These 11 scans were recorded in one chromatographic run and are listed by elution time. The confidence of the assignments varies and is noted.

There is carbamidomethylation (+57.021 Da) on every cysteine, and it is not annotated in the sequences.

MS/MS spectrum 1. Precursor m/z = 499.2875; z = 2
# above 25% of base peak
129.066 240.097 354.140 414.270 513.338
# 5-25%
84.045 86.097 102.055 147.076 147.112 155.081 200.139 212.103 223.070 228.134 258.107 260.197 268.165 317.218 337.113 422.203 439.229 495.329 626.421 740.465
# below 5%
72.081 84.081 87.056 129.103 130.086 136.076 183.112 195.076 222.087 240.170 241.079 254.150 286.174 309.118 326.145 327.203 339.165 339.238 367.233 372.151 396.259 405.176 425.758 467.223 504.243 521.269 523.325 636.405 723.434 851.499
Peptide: EQNIVPGIK [confident, 99%]
Matched intensity: 73%
Cleavages seen: 7 of 8
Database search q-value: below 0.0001
Order not fixed by the main ion series: E1-Q2
Interpreted peaks: 72.081: Imm-V, 84.045: Imm-E-H2O, 84.081: Imm-K-NH3, 86.097: Imm-L/I, 87.056: Imm-N, 102.055: a1, 129.103: y1-H2O, 130.086: y1-NH3, 147.112: y1, 155.081: internal PG, 200.139: internal NI-CO, 228.134: internal NI, 240.097: b2-H2O, 241.079: b2-NH3, 254.150: internal VPG, 258.107: b2, 260.197: y2, 268.165: internal PGI, 317.218: y3, 327.203: internal NIV, 354.140: b3-H2O, 367.233: internal IVPG, 372.151: b3, 396.259: y4-H2O, 414.270: y4, 467.223: b4-H2O, 513.338: y5, 626.421: y6, 723.434: y7-NH3, 740.465: y7, 851.499: y8-NH3

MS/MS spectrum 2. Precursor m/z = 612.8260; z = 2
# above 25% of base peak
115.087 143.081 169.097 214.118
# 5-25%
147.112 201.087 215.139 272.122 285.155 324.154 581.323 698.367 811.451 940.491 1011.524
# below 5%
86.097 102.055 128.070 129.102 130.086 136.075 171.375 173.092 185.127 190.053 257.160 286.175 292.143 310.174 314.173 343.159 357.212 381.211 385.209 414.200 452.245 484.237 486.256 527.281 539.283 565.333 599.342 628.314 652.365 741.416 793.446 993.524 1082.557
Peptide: AAAAAPAAAAAAGGGR [probable, 90%]
Matched intensity: 60%
Cleavages seen: 3 of 15
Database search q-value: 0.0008
Order not fixed by the main ion series: A5-R16
Interpreted peaks: 115.087: a2, 143.081: b2, 169.097: internal AP, 214.118: b3, 257.160: a4, 285.155: b4, 940.491: y12, 1011.524: y13, 1082.557: y14

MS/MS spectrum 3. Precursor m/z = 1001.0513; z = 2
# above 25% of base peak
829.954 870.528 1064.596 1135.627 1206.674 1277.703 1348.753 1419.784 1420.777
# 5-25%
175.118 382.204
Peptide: LAASPAAAAAAAGHGAVVQLQR [probable, 90%]
Matched intensity: 95%
Cleavages seen: 9 of 21
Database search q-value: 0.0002
Order not fixed by the main ion series: L1-S4, P5-A7, G13-H14, G15-Q21
Interpreted peaks: 175.118: y1, 829.954: y18²⁺, 870.528: y8, 1064.596: y10, 1135.627: y11, 1206.674: y12, 1277.703: y13, 1348.753: y14, 1419.784: y15, 1420.777: y15 13C

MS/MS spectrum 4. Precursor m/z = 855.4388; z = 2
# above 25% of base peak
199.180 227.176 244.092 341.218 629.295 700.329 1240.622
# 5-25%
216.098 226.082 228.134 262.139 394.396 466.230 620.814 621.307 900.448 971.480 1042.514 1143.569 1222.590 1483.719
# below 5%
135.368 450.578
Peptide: IINEPTAASLAYGFDK [confident, 99%]
Matched intensity: 94%
Cleavages seen: 11 of 15
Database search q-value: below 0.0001
Order not fixed by the main ion series: S9-L10, G13-F14, D15-K16
Interpreted peaks: 199.180: a2, 216.098: internal NE-CO, 226.082: internal NE-H2O, 227.176: b2, 228.134: internal IN, 244.092: internal NE, 262.139: y2, 341.218: b3, 466.230: y4, 620.814: y12²⁺, 629.295: y5, 700.329: y6, 900.448: y8, 971.480: y9, 1042.514: y10, 1143.569: y11, 1240.622: y12, 1483.719: y14

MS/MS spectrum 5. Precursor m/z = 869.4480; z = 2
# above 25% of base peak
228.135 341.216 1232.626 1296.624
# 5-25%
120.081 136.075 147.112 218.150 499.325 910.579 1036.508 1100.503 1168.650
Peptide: INLTPVALM[Oxidation]EGM[Oxidation]AFAK [probable, 90%]
Matched intensity: 84%
Cleavages seen: 6 of 15
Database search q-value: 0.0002
Order not fixed by the main ion series: I1-N2, P5-V6, A7-F14
Interpreted peaks: 120.081: Imm-F, 147.112: y1, 218.150: y2, 228.135: b2, 341.216: b3, 1036.508: y10-CH4SO, 1100.503: y10, 1232.626: y12-CH4SO, 1296.624: y12

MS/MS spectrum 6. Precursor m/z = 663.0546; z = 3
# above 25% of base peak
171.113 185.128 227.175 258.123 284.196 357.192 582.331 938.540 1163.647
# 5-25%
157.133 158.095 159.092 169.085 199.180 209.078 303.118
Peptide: WAVLIGIAPGAPERPQLAK [possible, 60%]
Interpreted peaks: 157.133: internal IA-CO, 159.092: Imm-W, 171.113: internal AV, 185.128: internal IA, 199.180: internal LI-CO, 227.175: internal LI, 258.123: b2, 284.196: internal AVL, 357.192: b3, 582.331: y11²⁺, 938.540: y8, 1163.647: y11

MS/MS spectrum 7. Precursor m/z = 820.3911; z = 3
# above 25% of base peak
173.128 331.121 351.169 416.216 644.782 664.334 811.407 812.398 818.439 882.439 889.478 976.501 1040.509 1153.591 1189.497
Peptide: TNDTAGDGTTTATVLSAAFIAEGM[Oxidation]K [probable, 90%]
Matched intensity: 77%
Cleavages seen: 7 of 24
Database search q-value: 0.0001
Order not fixed by the main ion series: T1-D3, T4-V14, S16-A17, I20-E22, G23-K25
Interpreted peaks: 331.121: b3, 351.169: y3, 416.216: y4-CH4SO, 664.334: y6, 811.407: y7, 818.439: y8-CH4SO, 882.439: y8, 889.478: y9-CH4SO, 1040.509: y10, 1153.591: y11, 1189.497: b13-H2O

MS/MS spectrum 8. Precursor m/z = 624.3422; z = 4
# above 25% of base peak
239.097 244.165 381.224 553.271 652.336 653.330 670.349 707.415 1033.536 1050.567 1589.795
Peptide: QTVAGNVLVGSYAALTNQGGLVHPK [possible, 60%]
Interpreted peaks: 244.165: y2, 381.224: y3, 553.271: b6-H2O, 652.336: b7-H2O, 653.330: b7-NH3, 670.349: b7, 707.415: y7, 1033.536: y10-NH3, 1050.567: y10

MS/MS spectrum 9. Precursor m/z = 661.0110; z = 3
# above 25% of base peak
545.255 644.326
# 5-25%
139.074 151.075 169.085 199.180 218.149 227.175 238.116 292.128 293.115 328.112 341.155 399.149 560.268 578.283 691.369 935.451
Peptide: LLYETALLESGFVPDDAK [probable, 90%]
Matched intensity: 82%
Cleavages seen: 6 of 17
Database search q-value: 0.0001
Order not fixed by the main ion series: Y3-A6, L7-E9, S10-F12, P14-D16, A17-K18
Interpreted peaks: 199.180: a2, 218.149: y2, 227.175: b2, 292.128: internal SGF, 293.115: internal YE, 328.112: internal PDD, 399.149: internal PDDA, 545.255: y5, 644.326: y6, 691.369: b6, 935.451: y9

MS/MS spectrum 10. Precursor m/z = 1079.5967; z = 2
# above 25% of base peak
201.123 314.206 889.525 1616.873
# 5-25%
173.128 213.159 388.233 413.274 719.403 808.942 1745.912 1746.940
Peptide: TVLVEPTSGNTGIGLAFIAAAR [probable, 90%]
Matched intensity: 93%
Cleavages seen: 6 of 21
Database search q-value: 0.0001
Order not fixed by the main ion series: T1-V2, P6-I13, G14-I18, A19-R22
Interpreted peaks: 173.128: a2, 201.123: b2, 213.159: internal VL, 314.206: b3, 388.233: y4, 413.274: b4, 808.942: y17²⁺, 889.525: y9, 1616.873: y17, 1745.912: y18

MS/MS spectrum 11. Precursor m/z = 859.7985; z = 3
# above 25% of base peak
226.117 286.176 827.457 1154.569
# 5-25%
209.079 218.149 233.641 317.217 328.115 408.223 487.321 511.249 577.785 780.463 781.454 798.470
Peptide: TALLSLQALLSSPQPDDPQDAVVAK [probable, 90%]
Matched intensity: 90%
Cleavages seen: 7 of 24
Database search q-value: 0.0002
Order not fixed by the main ion series: T1-L3, L4-A8, L9-Q14, P15-D17, P18-D20, A21-V22, A24-K25
Interpreted peaks: 218.149: y2, 226.117: internal PQ, 286.176: b3, 317.217: y3, 328.115: internal PDD, 487.321: y5, 511.249: internal PQDAV, 577.785: y11²⁺, 780.463: b8-H2O, 798.470: b8, 827.457: y8, 1154.569: y11

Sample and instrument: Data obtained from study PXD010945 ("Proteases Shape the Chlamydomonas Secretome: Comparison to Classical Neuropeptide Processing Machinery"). The sample comes from Chlamydomonas reinhardtii. Sample conditions: material: soluble secretome of mating gametes; extract: SDS-PAGE gel slice, tryptic digest. Proteins were digested with trypsin. The peptides were measured on Orbitrap Fusion.